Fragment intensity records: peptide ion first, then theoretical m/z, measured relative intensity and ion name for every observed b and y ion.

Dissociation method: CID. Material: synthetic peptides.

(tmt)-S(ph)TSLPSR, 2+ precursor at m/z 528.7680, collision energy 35
[175.119,11] y1
[262.151,2] y2
[359.204,100] y3
[397.169,16] b1
[472.288,38] y4
[498.216,67] b2
[559.320,13] y5
[585.248,3] b3
[660.367,36] y6
[698.332,22] b4
[882.417,2] b6

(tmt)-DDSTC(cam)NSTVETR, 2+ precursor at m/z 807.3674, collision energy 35
[276.167,31] y2
[345.197,36] b1
[346.682,8] y6 2+
[405.209,5] y3
[460.224,67] b2
[504.278,8] y4
[534.243,1] y9 2+
[547.256,5] b3
[577.759,4] y10 2+
[605.325,5] y5
[635.272,3] y11 2+
[648.304,13] b4
[692.357,13] y6
[922.377,14] b6
[966.431,10] y8
[1009.409,10] b7
[1067.479,15] y9
[1110.457,4] b8
[1154.511,100] y10
[1209.526,13] b9
[1269.538,32] y11
[1338.568,54] b10
[1439.616,8] b11

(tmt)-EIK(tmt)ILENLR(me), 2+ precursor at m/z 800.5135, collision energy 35
[302.219,4] y2
[329.698,2] y5 2+
[359.213,25] b1
[386.240,1] y6 2+
[416.262,32] y3
[471.823,9] b4 2+
[472.297,14] b2
[528.365,15] b5 2+
[545.304,10] y4
[564.869,11] y7 2+
[592.886,18] b6 2+
[621.411,77] y8 2+
[649.908,100] b7 2+
[658.388,19] y5
[706.450,93] b8 2+
[829.555,25] b3
[942.639,22] b4
[1055.723,22] b5
[1128.730,20] y7
[1184.766,45] b6
[1241.814,16] y8
[1298.808,20] b7
[1411.892,25] b8

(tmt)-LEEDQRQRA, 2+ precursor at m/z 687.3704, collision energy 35
[246.156,2] y2
[329.691,5] y5 2+
[343.254,5] b1
[374.215,3] y3
[387.204,3] y6 2+
[451.726,2] y7 2+
[472.297,15] b2
[500.767,8] b6 2+
[516.247,4] y8 2+
[530.316,3] y4
[564.796,8] b7 2+
[601.339,17] b3
[642.847,100] b8 2+
[658.374,84] y5
[716.366,100] b4
[773.401,7] y6
[844.425,3] b5
[902.444,6] y7
[1000.526,6] b6
[1031.486,1] y8
[1128.585,3] b7

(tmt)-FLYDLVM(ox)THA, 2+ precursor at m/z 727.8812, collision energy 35
[227.114,12] y2
[328.162,15] y3
[344.178,2] y6 2+
[377.239,12] b1
[401.692,2] y7 2+
[475.197,20] y4
[483.223,2] y8 2+
[490.323,20] b2
[539.766,24] y9 2+
[574.265,10] y5
[653.386,85] b3
[683.357,100] b9 2+
[687.349,73] y6
[768.413,85] b4
[802.376,7] y7
[881.497,29] b5
[965.440,10] y8
[980.565,59] b6
[1078.524,10] y9
[1127.601,41] b7
[1228.649,37] b8

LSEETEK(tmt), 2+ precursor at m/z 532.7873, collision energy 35
[201.123,8] b2
[330.166,5] b3
[368.208,2] y4 2+
[376.276,100] y1
[432.729,35] y5 2+
[459.209,34] b4
[476.245,26] y6 2+
[505.318,81] y2
[560.256,15] b5
[606.366,70] y3
[689.299,21] b6
[735.409,33] y4
[864.451,14] y5
[951.483,4] y6